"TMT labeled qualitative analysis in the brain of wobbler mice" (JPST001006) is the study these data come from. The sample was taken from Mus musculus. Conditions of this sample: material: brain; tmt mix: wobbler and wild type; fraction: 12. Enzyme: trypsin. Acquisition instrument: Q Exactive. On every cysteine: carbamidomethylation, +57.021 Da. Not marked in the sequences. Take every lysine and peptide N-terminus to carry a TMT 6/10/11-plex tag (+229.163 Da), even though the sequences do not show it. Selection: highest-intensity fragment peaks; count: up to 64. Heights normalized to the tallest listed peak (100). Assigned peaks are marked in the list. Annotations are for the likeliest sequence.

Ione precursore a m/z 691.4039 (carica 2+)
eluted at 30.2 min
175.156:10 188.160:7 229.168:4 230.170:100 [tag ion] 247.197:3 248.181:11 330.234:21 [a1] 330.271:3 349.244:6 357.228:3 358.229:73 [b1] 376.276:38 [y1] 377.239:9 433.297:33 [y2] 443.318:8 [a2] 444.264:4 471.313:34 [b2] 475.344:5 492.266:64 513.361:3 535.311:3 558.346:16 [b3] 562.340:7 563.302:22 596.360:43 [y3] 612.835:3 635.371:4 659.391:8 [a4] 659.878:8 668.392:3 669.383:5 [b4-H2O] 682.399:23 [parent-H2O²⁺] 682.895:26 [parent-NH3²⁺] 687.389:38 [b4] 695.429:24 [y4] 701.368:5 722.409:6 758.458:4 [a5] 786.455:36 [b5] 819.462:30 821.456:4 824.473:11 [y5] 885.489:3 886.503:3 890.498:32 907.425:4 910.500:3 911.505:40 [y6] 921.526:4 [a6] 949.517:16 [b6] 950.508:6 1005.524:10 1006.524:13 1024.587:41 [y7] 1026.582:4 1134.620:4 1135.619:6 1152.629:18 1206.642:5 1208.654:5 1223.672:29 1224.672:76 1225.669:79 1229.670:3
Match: QLSEVYGK - secure
Monoisotopic mass: 1380.8019 Da | Share of listed intensity explained: 55% | Bond coverage: 7 of 7 | Order not shown by the fragments: none